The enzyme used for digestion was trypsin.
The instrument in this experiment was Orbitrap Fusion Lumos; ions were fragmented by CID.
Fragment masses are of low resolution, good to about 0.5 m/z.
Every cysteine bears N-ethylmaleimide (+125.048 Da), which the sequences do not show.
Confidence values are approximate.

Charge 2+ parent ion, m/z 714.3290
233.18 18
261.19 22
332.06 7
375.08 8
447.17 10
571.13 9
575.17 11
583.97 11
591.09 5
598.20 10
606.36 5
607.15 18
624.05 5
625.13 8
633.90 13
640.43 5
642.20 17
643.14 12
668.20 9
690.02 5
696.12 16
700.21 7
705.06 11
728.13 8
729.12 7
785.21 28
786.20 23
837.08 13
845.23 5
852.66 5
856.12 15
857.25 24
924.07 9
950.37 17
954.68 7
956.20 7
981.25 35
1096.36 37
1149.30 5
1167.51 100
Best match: FLADGSFDSLCK 99%
Theoretical neutral mass: 1426.6439 Da; Error: -0.3 ppm; Bond coverage: 8 of 11; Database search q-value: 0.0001; Precursor neutral mass: 1426.643 Da; Order not fixed by the main ion series: F1-L2, S9-L10, C11-K12
Peak labels:
233.18	a2
261.19	b2
332.06	b3
375.08	y2
447.17	b4
575.17	y4
591.09	b6
690.02	y5
705.06	prec-18(2+)
837.08	y6
924.07	y7
981.25	y8
1096.36	y9
1149.30	y10-18
1167.51	y10